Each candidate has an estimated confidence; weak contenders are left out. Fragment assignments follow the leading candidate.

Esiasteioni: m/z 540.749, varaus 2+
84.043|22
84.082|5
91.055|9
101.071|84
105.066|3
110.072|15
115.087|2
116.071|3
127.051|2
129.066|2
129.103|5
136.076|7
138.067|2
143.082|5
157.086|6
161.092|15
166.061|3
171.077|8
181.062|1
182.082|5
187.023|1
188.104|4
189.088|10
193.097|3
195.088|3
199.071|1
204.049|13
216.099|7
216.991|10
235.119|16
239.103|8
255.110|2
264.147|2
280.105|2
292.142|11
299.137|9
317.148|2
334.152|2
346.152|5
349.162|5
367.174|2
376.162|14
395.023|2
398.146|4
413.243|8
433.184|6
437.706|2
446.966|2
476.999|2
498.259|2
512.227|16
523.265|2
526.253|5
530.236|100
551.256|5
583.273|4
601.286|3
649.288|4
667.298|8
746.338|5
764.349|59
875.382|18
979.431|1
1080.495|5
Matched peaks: y1 = 182.082; y2 = 239.103; y3 = 376.162; y4 = 433.184; y5 = 530.236; y6 = 667.298; y6++ = 334.152; y7 = 764.349; y9 = 979.431; b2 = 189.088; b3 = 317.148; b5 = 551.256; y8-NH3 = 875.382; b2-H2O = 171.077; b3-H2O = 299.137; a2 = 161.092; a5 = 523.265; prec = 1080.495; internal SQ-CO = 188.104; internal GH = 195.088; internal SQ = 216.099; internal PH = 235.119; internal HPG = 292.142; internal PGHG = 349.162; internal PHPGH = 526.253; internal PHPGHG = 583.273; immonium Q-NH3 = 84.043; immonium Q = 101.071; immonium H = 110.072; immonium Y = 136.076
Peptide candidates:
  TSQPHPGHGY - 99%
Modifications: none
Elemental formula: C47H65N15O15
Monoisotopic mass: 1079.4785 Da
Intensity explained: 77%
Source protein: ETS translocation variant 4 (ETV4, P43268)
Organism: Homo sapiens
Precursor neutral mass: 1079.483 Da
Order not shown by the fragments: none

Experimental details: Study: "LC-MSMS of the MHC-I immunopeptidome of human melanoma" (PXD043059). Species sampled: Homo sapiens. Recorded for this sample: extract: MHC class I immunoprecipitated peptides. Measurement was carried out with no protease digestion. These spectra were measured on orbitrap.